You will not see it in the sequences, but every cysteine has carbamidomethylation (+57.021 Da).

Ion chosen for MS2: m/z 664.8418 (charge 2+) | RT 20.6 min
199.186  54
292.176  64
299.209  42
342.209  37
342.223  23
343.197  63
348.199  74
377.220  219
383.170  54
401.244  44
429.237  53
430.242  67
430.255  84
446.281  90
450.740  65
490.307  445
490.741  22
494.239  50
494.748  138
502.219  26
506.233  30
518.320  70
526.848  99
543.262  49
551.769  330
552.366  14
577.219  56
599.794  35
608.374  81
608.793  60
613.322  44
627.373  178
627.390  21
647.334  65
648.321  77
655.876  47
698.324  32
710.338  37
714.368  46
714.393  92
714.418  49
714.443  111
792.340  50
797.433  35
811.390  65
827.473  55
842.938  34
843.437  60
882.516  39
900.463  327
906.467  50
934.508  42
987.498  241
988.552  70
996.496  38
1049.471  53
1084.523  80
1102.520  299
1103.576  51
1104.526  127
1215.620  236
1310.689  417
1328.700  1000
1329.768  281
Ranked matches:
1) LLDSGESHITTR (confidence 99%)
Elemental formula: C55H93N17O21; Monoisotopic mass: 1327.6732 Da; Precursor mass error: -3.1 ppm; Share of listed intensity explained: 56%; Stretches of unproven order: T10-R12
Annotated peaks:
ion	m/z
y3	377.220
y4	490.307
y5	627.373
y6	714.393
y7	843.437
y8	900.463
y8++	450.740
y9	987.498
y9++	494.239
y10	1102.520
y10++	551.769
y11	1215.620
b3	342.209
b4	429.237
y10-H2O	1084.523
y10-NH3++	543.262
y11-NH3++	599.794
a2	199.186
a4	401.244
prec	1328.700

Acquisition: organism=Arabidopsis thaliana. The sample: material: seedlings; time: 10 days; extract: anti-GFP immunoprecipitation. Digestion: trypsin. Measured on timsTOF Pro (CID).